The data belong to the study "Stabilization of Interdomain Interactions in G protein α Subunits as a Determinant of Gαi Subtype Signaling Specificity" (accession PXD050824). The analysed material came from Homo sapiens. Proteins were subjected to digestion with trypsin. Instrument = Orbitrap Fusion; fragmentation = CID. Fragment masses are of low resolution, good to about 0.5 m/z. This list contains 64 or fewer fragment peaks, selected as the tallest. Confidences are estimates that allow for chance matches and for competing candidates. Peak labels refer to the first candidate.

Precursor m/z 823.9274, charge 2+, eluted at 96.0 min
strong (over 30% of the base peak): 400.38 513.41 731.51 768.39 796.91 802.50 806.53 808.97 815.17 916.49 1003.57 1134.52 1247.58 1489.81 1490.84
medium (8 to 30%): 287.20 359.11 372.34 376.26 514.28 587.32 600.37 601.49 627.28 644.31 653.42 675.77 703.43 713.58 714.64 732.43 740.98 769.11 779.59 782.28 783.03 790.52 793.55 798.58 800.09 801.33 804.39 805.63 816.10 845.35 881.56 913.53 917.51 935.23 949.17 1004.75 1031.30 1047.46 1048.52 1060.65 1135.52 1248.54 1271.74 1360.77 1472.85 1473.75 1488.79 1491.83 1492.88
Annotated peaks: 916.49 y9; 1134.52 y11; 815.17 parent-H2O(2+); 1247.58 y12; 802.50 b6; 731.51 b5; 400.38 b2; 513.41 b3; 1003.57 b8; 372.34 a2; 1047.46 y10; 644.31 y6; 917.51 y9 M+1; 600.37 b4; 845.35 y8; 1060.65 b9; 1135.52 y11 M+1; 1248.54 y12 M+1; 732.43 b5 M+1; 1472.85 b13; 587.32 y5; 1004.75 b8 M+1; 1360.77 y13; 1048.52 y10 M+1; 1473.75 b13 M+1; 627.28 y6-NH3; 703.43 a5; 1271.74 b11; 287.20 b1; 376.26 y3; 514.28 b3 M+1; 359.11 y3-NH3
Best match: [TMT6plex]-GILSMANSGPNSNR
Est. probability: 99%
Mods: a TMT 6/10/11-plex tag on the N-terminus; Elemental formula: C64[13C]4H116N21[15N]O23S; Monoisotopic mass: 1645.8409 Da; Matched intensity: 58%; Bond coverage: 10 of 13; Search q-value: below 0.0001; Neutral mass: 1645.840 Da